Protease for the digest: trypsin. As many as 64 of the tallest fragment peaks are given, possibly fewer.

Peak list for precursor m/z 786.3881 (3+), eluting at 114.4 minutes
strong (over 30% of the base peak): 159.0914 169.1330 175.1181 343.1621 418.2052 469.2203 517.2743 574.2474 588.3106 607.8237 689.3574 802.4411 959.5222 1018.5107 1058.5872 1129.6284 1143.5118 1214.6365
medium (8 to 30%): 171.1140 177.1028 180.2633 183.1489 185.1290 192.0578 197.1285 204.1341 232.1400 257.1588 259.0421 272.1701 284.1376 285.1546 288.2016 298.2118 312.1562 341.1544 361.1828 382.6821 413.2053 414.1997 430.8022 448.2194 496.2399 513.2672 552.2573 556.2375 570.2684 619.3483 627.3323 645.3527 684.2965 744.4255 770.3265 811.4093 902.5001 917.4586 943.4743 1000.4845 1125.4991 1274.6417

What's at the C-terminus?
Arginine, written R.

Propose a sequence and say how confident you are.
1) AAGGSETPWGQTPVTDLTAVGEGR (99%)

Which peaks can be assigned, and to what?
y1 175.1181, y2 232.1400, y3 361.1828, y4 418.2052, y5 517.2743, y6 588.3106, y7 689.3574, y8 802.4411, y9 917.4586, y10 1018.5107, y12 1214.6365, y12^2 607.8237, b7 574.2474, b12 1143.5118, b7-18 556.2375, b12-18 1125.4991, internal-PV-28 169.1330, internal-AV 171.1140, internal-PV 197.1285, internal-PW 284.1376, internal-VGEG 343.1621, internal-PVTD 413.2053, internal-PWGQ 469.2203, internal-PWGQT 570.2684, internal-PVTDLT 627.3323, imm(W) 159.0914

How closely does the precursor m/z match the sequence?
Expected m/z 786.3838; deviation +5.5 ppm.